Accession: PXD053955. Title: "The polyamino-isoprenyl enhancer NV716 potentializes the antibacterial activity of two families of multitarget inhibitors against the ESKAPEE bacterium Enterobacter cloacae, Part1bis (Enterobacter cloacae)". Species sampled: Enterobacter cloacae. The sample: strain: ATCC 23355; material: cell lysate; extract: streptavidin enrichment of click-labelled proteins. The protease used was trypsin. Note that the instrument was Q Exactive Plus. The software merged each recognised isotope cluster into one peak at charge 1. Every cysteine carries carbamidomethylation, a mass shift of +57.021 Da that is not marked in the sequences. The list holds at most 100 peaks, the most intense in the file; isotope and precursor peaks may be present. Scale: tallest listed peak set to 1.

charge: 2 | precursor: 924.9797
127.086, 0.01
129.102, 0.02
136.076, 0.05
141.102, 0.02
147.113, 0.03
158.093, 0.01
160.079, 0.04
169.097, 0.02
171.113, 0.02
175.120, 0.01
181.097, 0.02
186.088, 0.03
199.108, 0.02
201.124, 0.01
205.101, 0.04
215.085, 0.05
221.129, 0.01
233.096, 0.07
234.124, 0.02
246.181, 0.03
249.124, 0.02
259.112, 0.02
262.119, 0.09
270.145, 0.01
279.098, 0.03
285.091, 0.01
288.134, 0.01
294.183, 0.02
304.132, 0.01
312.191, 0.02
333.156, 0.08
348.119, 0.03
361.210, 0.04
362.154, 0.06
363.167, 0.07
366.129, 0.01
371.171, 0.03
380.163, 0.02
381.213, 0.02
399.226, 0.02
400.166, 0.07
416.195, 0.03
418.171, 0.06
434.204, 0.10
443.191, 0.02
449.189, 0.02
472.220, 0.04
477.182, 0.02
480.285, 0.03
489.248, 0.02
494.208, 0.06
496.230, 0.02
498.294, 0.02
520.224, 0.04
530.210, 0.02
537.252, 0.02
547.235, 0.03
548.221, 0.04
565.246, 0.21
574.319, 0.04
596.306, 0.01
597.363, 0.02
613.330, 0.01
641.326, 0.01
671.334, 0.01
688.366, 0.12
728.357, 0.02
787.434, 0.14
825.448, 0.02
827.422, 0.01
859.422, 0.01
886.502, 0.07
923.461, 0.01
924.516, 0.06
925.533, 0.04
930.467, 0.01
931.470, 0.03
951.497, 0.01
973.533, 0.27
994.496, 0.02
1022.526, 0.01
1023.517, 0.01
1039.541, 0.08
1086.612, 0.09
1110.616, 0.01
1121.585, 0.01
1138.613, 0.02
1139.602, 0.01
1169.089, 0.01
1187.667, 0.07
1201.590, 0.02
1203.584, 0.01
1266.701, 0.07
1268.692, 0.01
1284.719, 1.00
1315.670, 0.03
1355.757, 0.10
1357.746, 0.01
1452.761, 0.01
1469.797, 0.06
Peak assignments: y1 +K (147.113); y2 +V (246.181); y3 +D (361.210); y5 +NV (574.319); y6 +N (688.366); y7 +V (787.434); y8 +V (886.502); y9 +S (973.533); y10 +I (1086.612); y11 +T (1187.667); y12 +P (1284.719); y13 +A (1355.757); y14 +N (1469.797); b2 +MT (233.096); b3 +F (380.163); b4 +N (494.208); b5 +A (565.246); y1-H2O (129.102); y6-NH3 (671.334); y12-H2O (1266.701); y14-NH3 (1452.761); b2-H2O (215.085); b3-H2O (362.154); b4-NH3 (477.182); b5-H2O (547.235); b5-NH3 (548.221); a2 (205.101); a5 (537.252); int AP-CO (141.102); int NA-CO (158.093); int AP (169.097); int PT-CO (171.113); int PT-H2O (181.097); int NA (186.088); int PT (199.108); int IS (201.124); int TF-CO (221.129); int FN-CO (234.124); int TF (249.124); int FN (262.119); int APT (270.145); int PTI-H2O (294.183); int PTI (312.191); int FNA (333.156); int TFN (363.167); int PTIS (399.226); int TFNA (434.204); int NNVD (443.191); int PTISV (498.294); int PTISVV (597.363)
Best match: MTFNAPTISVVNNVDVK
Est. probability: 0.99
Calculated monoisotopic mass: 1847.9451 Da | Precursor mass error: -0.2 ppm | Intensity explained: 75% | Source protein: Malonyl CoA-acyl carrier protein transacylase (fabD, A0A7H8UHZ7) | Order not shown by the fragments: M1-T2, N13-V14